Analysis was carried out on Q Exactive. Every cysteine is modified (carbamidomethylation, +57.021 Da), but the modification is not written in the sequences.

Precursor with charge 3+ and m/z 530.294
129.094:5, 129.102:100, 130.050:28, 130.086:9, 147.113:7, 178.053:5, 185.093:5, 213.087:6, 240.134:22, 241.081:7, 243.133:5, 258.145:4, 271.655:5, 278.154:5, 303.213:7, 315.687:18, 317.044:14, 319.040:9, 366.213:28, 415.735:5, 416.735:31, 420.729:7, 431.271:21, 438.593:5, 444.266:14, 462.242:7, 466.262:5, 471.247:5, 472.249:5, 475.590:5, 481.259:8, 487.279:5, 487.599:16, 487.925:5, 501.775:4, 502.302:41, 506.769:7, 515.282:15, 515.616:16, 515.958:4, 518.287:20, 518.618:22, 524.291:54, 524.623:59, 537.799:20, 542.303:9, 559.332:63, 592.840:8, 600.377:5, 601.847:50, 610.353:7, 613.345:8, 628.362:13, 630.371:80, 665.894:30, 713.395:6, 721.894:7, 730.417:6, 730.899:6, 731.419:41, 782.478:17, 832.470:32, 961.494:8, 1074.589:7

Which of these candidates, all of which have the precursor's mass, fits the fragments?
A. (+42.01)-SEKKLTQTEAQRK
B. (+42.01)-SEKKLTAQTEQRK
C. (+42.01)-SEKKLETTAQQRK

C, sequence (+42.01)-SEKKLETTAQQRK. How many b and y ions does each candidate match? 16 for A, 15 for B and 22 for C.

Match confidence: 0.99
Peak assignments:
| m/z | ion |
|---|---|
| 129.102 | y1-H2O |
| 630.371 | y5 |
| 559.332 | y4 |
| 524.623 | prec-NH3^3 |
| 524.291 | prec-H2O^3 |
| 601.847 | y10^2 |
| 731.419 | y6 |
| 832.470 | y7 |
| 416.735 | y7^2 |
| 665.894 | y11^2 |
| 366.213 | y6^2 |
| 130.050 | b1 |
| 431.271 | y3 |
| 537.799 | y9^2 |
| 315.687 | y5^2 |
| 515.282 | b4 |
| 444.266 | y11^3 |
| 628.362 | b5 |
| 542.303 | y4-NH3 |
| 130.086 | y1-NH3 |
| 592.840 | y10-H2O^2 |
| 961.494 | y8 |
| 481.259 | y8^2 |
| 613.345 | y5-NH3 |
| 147.113 | y1 |
| 1074.589 | y9 |
| 610.353 | b5-H2O |
| 241.081 | b2-H2O |
| 506.769 | b9-H2O^2 |
| 420.729 | b7-H2O^2 |
| 303.213 | y2 |
| 721.894 | b12^2 |
| 730.417 | y12^2 |
| 713.395 | y6-H2O |
| 487.279 | y12^3 |
| 472.249 | y8-H2O^2 |
| 471.247 | b8-H2O^2 |
| 271.655 | y4-NH3^2 |
| 243.133 | LE internal |
| 600.377 | a5 |
| 185.093 | b3-H2O^2 |
| 258.145 | b4^2 |